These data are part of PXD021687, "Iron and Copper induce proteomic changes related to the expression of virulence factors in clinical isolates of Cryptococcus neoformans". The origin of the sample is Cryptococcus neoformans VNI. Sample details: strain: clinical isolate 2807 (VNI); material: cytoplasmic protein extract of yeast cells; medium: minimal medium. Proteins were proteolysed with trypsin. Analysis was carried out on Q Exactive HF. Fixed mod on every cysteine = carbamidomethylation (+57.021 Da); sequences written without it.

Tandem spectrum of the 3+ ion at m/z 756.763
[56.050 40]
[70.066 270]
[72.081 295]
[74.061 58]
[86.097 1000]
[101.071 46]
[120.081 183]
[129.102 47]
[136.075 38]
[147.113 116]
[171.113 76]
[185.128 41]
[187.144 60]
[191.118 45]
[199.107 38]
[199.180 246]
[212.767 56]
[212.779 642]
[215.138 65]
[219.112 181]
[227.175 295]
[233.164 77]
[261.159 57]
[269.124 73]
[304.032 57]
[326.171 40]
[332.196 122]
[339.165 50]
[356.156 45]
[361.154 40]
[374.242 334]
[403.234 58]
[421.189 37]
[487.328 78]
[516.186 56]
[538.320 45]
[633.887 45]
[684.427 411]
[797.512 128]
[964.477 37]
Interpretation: LLFICSPGNPTGTLIPLDVIK, highly likely, 90%
PTMs: only the fixed ones
Calculated mass: 2267.2599 Da
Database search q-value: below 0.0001
Protein: histidinol-phosphate transaminase (CNAG_03812, J9VGN9)
Species: Cryptococcus neoformans
Marked peaks: y1 at 147.113, y1(2+) at 74.061, y6 at 684.427, y7 at 797.512, y12(2+) at 633.887, b2 at 227.175, b3 at 374.242, b4 at 487.328, y1-H2O at 129.102, a2 at 199.180, internal PT-CO at 171.113, internal TL-CO at 187.144, internal PT at 199.107, internal TL at 215.138, internal LF-CO at 233.164, internal LF at 261.159, internal PGN at 269.124, internal PLD at 326.171, internal SPGN at 356.156, internal ICS at 361.154, internal FIC at 421.189, internal PLDVI at 538.320, P immonium at 70.066, V immonium at 72.081, L/I immonium at 86.097, F immonium at 120.081